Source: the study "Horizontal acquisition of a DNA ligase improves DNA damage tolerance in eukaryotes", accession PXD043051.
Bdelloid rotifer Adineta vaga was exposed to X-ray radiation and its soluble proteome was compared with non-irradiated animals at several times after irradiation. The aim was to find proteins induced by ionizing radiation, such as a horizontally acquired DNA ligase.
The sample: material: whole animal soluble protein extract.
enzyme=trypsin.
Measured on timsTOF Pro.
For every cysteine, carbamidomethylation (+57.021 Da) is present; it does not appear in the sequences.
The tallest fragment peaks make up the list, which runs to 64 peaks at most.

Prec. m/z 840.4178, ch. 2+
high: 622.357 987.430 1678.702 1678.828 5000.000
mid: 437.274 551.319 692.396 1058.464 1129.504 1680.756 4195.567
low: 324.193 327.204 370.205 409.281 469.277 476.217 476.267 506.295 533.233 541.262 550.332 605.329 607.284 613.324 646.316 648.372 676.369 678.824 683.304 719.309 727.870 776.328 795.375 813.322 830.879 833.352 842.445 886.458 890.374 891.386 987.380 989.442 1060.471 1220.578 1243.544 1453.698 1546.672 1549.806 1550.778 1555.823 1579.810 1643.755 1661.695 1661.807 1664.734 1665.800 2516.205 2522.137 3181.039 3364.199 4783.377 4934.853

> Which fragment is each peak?
y10+ = 987.430, b6+ = 622.357, y11+ = 1058.464, b5+ = 551.319, b4+ = 437.274, y12+ = 1129.504, y5+ = 533.233, b3+ = 324.193, b7-NH3+ = 676.369, y13+ = 1243.544, y8+ = 833.352, y14++ = 678.824, y7+ = 776.328, b6-NH3+ = 605.329, y9+ = 890.374, VLN internal = 327.204, y6+ = 719.309, a4+ = 409.281, y16-H2O+ = 1550.778, y4+ = 476.217

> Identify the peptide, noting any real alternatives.
(pyro)-QLVLNAAPGGGWGGEDR
Estimated confidence: very strong

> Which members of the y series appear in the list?
y4, y5, y6, y7, y8, y9, y10, y11, y12, y13 and y14.

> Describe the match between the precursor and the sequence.
We calculate m/z 840.4104, so the error is +8.8 ppm.

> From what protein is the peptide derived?
Galectin (XAT740_LOCUS47207, A0A816AIW4, Adineta ricciae), residues 63 to 79 (shared; other genes: 2).